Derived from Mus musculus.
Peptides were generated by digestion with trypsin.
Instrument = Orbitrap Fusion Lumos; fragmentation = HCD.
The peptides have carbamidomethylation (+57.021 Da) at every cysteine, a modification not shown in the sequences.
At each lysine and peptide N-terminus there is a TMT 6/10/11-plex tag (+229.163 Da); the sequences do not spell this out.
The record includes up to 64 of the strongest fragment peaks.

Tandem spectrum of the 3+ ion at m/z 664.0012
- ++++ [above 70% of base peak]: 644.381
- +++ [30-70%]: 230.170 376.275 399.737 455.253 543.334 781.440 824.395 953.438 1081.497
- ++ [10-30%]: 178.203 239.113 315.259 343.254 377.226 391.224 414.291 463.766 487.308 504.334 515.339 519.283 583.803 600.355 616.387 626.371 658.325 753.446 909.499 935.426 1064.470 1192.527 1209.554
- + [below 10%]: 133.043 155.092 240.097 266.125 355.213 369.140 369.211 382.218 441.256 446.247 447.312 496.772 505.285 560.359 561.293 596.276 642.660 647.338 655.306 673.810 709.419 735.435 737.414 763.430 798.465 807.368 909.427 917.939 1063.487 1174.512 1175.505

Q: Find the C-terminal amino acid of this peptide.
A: Lysine, written K.

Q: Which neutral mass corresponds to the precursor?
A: The value is 1988.982 Da, the product of (m/z − 1.00728) and 3.

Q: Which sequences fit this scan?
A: LAETHQQECCQK - confident, 99%

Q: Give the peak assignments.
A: 133.043 [C(cam) immonium] | 230.170 [cleaved tag] | 239.113 [internal TH] | 266.125 [internal HQ] | 315.259 [a1] | 343.254 [b1] | 376.275 [y1] | 382.218 [b5-H2O²⁺] | 391.224 [b5²⁺] | 414.291 [b2] | 446.247 [b6-H2O²⁺] | 455.253 [b6²⁺] | 487.308 [y2-NH3] | 504.334 [y2] | 515.339 [a3] | 519.283 [b7²⁺] | 543.334 [b3] | 583.803 [b8²⁺] | 596.276 [y7-H2O²⁺] | 616.387 [a4] | 626.371 [b4-H2O] | 644.381 [b4] | 647.338 [y3-NH3] | 655.306 [b9-NH3²⁺] | 658.325 [parent-NH3³⁺] | 673.810 [y8²⁺] | 753.446 [a5] | 763.430 [b5-H2O] | 781.440 [b5] | 807.368 [y4-NH3] | 824.395 [y4] | 909.499 [b6] | 935.426 [y5-H2O] | 953.438 [y5] | 1063.487 [y6-H2O] | 1064.470 [y6-NH3] | 1081.497 [y6] | 1192.527 [y7-NH3] | 1209.554 [y7]

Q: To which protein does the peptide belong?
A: Sorting nexin-5 (Snx5, Q9D8U8), residues 338 to 349.

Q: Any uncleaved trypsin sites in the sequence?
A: No site was missed.

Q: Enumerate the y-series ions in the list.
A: y1, y2, y4, y5, y6, y7 and y8.